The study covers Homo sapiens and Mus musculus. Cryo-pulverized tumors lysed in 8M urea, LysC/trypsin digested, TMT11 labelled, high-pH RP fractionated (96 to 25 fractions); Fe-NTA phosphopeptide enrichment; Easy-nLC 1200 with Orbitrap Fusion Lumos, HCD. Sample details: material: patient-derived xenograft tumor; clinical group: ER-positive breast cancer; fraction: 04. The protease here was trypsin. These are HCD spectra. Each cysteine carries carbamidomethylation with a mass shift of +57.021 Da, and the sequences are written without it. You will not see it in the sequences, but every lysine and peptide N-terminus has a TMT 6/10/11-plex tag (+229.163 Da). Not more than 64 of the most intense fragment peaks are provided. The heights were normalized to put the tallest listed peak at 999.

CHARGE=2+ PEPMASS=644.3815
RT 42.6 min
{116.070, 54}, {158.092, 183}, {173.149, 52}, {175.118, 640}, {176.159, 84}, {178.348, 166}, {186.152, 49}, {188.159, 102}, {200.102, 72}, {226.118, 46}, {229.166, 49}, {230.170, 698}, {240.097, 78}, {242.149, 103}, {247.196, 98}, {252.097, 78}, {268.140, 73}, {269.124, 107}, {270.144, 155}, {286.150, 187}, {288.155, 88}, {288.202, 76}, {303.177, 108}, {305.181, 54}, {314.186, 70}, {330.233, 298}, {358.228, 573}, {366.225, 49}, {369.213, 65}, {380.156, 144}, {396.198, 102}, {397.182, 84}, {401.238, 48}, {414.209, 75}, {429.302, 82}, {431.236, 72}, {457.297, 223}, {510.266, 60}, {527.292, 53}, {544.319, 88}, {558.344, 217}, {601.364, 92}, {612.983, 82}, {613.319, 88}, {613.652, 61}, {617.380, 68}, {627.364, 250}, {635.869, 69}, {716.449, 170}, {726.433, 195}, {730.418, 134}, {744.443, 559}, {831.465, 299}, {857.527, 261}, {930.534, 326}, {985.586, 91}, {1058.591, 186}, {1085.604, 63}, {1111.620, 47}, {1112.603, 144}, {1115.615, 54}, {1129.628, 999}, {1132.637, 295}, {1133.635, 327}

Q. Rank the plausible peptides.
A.
- QVTSVLQQR, high

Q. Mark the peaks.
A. 158.092 (y1-NH3) | 175.118 (y1) | 230.170 (tag ion) | 242.149 (internal LQ) | 270.144 (internal VTS-H2O) | 286.150 (y2-NH3) | 288.155 (internal VTS) | 303.177 (y2) | 330.233 (a1) | 358.228 (b1) | 401.238 (internal TSVL) | 414.209 (y3-NH3) | 429.302 (a2) | 431.236 (y3) | 457.297 (b2) | 527.292 (y4-NH3) | 544.319 (y4) | 558.344 (b3) | 627.364 (b4-H2O) | 635.869 (p-NH3(2+)) | 716.449 (a5) | 726.433 (b5-H2O) | 730.418 (y6) | 744.443 (b5) | 831.465 (y7) | 857.527 (b6) | 930.534 (y8) | 985.586 (b7)

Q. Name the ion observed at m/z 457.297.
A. That peak, m/z 457.297, is b2: the first 2 residues (QV), charge 1+.

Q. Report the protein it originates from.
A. Nostrin (NOSTRIN, Q8IVI9, Homo sapiens), residues 30 to 38.

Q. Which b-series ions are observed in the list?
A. b1, b2, b3, b5, b6 and b7.

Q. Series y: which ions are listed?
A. y1, y2, y3, y4, y6, y7 and y8.